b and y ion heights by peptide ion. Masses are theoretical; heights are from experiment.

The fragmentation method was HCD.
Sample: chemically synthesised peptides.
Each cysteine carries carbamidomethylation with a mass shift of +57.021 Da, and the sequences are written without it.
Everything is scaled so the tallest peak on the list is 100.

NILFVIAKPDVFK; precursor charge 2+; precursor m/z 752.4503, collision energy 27
* 147.113 <15> y1
* 228.134 <100> b2
* 294.181 <18> y2
* 341.218 <99> b3
* 393.250 <15> y3
* 459.276 <3> y8(2+)
* 488.287 <52> b4
* 508.277 <1> y4
* 508.811 <11> y9(2+)
* 582.345 <32> y10(2+)
* 587.355 <38> b5
* 605.329 <50> y5
* 638.887 <88> y11(2+)
* 695.429 <6> y12(2+)
* 700.439 <21> b6
* 733.424 <36> y6
* 771.476 <12> b7
* 804.461 <64> y7
* 917.545 <85> y8
* 1016.614 <66> y9
* 1111.651 <8> b10
* 1163.682 <72> y10
* 1210.719 <7> b11
* 1276.766 <35> y11
* 1357.788 <5> b12

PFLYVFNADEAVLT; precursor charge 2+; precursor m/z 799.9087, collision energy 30
* 120.066 <12> y1
* 233.150 <100> y2
* 245.128 <54> b2
* 332.218 <2> y3
* 358.213 <62> b3
* 521.276 <55> b4
* 620.344 <81> b5
* 767.413 <38> b6
* 881.456 <14> b7
* 952.493 <19> b8
* 1067.520 <24> b9
* 1196.562 <30> b10
* 1267.599 <41> b11
* 1366.668 <8> b12

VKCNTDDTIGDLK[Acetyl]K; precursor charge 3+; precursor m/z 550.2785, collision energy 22
* 147.113 <2> y1
* 301.679 <3> y5(2+)
* 317.218 <2> y2
* 358.221 <13> y6(2+)
* 359.663 <5> b6(2+)
* 408.745 <3> y7(2+)
* 417.177 <7> b7(2+)
* 430.302 <4> y3
* 467.700 <22> b8(2+)
* 524.242 <9> b9(2+)
* 545.329 <8> y4
* 552.753 <1> b10(2+)
* 602.351 <100> y5
* 610.267 <2> b11(2+)
* 711.332 <2> y12(2+)
* 715.435 <17> y6
* 718.319 <3> b6
* 775.380 <3> y13(2+)
* 816.483 <3> y7
* 833.346 <5> b7
* 931.509 <3> y8
* 934.393 <36> b8
* 1047.478 <2> b9

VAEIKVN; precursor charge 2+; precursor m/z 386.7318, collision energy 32
* 133.061 <20> y1
* 171.113 <78> b2
* 232.129 <13> y2
* 300.155 <14> b3
* 360.224 <100> y3
* 473.308 <72> y4
* 541.334 <85> b5
* 602.351 <37> y5
* 673.388 <44> y6